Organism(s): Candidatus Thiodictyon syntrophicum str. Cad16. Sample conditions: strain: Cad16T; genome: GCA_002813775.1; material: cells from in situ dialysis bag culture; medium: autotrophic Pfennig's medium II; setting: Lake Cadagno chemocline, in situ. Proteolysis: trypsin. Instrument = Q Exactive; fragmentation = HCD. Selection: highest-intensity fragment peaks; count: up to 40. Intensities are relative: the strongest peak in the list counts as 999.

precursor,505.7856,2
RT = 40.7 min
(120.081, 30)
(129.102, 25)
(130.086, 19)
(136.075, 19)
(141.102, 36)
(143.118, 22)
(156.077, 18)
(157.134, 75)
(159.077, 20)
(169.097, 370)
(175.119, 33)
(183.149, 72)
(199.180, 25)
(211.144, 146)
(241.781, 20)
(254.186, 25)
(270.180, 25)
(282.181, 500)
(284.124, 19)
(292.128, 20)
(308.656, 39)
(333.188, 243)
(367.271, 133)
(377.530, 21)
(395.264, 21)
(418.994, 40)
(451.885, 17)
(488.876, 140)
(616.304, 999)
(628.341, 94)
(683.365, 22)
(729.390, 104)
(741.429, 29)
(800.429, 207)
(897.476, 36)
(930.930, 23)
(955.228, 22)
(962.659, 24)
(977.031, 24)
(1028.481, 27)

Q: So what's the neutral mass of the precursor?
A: 1009.557 Da [(m/z − 1.00728) × 2].

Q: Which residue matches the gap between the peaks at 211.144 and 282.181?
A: The residue matching the gap of 71.037 is alanine (A), residue mass 71.037.

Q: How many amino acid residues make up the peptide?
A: 10 residues.

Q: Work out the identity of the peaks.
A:
175.119  y1 +R
333.188  y3 +TG
616.304  y6 +PAD
308.656  y6²⁺
729.390  y7 +I
800.429  y8 +A
897.476  y9 +P
211.144  b2 +LP
282.181  b3 +A
395.264  b4 +I
183.149  a2
254.186  a3
367.271  a4
141.102  internal PA-CO
159.077  internal TG
169.097  internal PA
284.124  internal PAD

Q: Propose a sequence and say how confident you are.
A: LPAIPADTGR [99%]

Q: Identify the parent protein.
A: Aconitate hydratase B (THSYN_10410, A0A2K8U8E1), residues 371 to 380.